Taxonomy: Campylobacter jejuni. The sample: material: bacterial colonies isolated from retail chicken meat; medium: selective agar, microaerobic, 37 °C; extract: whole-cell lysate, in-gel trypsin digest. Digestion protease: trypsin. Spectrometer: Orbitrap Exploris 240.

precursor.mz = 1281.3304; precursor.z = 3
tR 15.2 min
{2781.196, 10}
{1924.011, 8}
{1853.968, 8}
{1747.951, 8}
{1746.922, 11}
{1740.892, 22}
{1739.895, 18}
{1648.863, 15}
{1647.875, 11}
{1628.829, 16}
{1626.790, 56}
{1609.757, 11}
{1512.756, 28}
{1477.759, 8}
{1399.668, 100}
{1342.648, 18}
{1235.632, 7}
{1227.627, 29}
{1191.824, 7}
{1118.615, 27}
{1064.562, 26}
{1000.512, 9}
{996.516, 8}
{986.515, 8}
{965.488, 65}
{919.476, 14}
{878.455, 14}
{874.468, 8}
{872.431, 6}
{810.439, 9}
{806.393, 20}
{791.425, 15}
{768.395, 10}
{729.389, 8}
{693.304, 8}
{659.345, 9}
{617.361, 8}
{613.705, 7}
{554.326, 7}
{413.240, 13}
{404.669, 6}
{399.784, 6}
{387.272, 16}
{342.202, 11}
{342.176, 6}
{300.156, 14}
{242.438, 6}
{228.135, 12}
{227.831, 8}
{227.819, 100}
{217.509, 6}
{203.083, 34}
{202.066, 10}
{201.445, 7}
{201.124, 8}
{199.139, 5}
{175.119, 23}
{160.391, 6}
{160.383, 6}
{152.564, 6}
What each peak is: y1 175.119, a2 201.124, int. IN 228.135, int. DLA 300.156, b3 342.202, y3 387.272, b4 413.240, y5 617.361, b6-H2O 659.345, y7 791.425, b7 806.393, y8 878.455, b8 919.476, y9 965.488, b19-H2O++ 986.515, y10 1064.562, b10 1118.615, y11 1227.627, y12 1342.648, y13 1399.668, b13 1477.759, y14 1512.756, y15-NH3 1609.757, y15 1626.790, b15 1647.875, y16 1739.895, y16 isotope 1740.892, b16 1746.922, y18 1924.011
Likeliest peptide: IDLAYTEIKAPFDGIVGDALINIGDYVSSSSTELVR
Match confidence: high
Chemical formula: C172H273N41O58
Intensity explained: 63%
Backbone bonds with an ion: 22 of 35
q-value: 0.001
Measured neutral mass: 3840.969 Da